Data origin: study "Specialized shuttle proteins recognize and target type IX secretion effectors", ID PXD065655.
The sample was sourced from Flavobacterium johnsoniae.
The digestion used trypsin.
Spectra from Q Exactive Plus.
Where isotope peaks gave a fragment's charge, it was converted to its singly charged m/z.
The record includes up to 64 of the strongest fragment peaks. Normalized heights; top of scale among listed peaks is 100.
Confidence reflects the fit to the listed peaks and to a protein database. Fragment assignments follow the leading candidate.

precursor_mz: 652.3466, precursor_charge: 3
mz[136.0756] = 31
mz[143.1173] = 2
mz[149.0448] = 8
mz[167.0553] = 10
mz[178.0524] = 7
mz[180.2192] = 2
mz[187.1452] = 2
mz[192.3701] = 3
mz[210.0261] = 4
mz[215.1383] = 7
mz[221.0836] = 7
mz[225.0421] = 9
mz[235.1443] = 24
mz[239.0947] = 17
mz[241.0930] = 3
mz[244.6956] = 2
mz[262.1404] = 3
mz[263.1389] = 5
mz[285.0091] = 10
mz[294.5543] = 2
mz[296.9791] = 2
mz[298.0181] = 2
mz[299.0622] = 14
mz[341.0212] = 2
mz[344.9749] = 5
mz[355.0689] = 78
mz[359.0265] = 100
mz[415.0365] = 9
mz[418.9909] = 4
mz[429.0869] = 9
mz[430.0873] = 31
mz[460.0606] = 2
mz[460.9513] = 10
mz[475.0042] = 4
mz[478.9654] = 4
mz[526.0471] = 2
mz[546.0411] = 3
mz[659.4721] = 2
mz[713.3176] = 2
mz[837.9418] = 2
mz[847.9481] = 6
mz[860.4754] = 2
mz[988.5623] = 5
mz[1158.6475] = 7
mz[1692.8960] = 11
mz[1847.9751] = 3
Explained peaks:
* 136.08 = Imm-Y
* 235.14 = a(2)
* 262.14 = y(2)
* 263.14 = b(2)
* 837.94 = y(17)-H2O 2+
* 860.48 = y(8)
* 1158.65 = y(11)
* 1692.90 = y(17)
Likeliest peptide: YVGSGFSVGLQGSVNKIDK [tentative]